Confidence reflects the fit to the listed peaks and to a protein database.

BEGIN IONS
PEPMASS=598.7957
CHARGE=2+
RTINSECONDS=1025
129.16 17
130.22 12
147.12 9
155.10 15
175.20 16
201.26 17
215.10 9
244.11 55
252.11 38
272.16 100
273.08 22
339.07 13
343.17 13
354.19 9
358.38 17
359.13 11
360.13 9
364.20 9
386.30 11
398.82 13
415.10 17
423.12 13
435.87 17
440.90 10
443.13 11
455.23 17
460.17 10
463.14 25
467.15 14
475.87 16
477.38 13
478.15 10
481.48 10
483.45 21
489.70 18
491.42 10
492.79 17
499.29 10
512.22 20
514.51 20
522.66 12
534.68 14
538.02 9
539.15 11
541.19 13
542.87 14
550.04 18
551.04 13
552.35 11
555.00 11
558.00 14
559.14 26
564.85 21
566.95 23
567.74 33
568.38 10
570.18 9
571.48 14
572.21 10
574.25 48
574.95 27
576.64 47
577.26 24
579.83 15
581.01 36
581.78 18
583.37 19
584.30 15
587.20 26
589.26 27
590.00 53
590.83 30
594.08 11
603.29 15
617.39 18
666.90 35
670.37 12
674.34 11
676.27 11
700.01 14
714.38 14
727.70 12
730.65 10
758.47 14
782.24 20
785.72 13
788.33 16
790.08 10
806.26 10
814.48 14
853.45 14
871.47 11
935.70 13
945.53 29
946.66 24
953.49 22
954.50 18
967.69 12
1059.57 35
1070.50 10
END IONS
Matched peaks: 129.16 = y1-H2O | 147.12 = y1 | 244.11 = y2 | 252.11 = b2 | 358.38 = y3 | 467.15 = b4 | 590.00 = p-H2O++ | 617.39 = y6 | 945.53 = y9 | 953.49 = b9 | 1059.57 = y10
Likeliest peptide: HNSQLCVGNPK
Certainty: very strong, 99%
From protein: Chymase (Cma1, P21844) | Protein positions: 183-193 | Taxon: Mus musculus | Order not fixed by the main ion series: S3-Q4, C6-G8

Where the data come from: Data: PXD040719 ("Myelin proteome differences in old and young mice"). Sample origin: Mus musculus. The sample: strain: C57BL/6J; material: sciatic nerve myelin fraction (pooled nerves); extract: myelin isolated by sucrose gradient ultracentrifugation. Enzyme used for proteolysis: trypsin. MS instrument: Orbitrap Fusion Lumos | fragmentation: HCD. Fragments were measured at unit resolution, so match them within 0.5 m/z.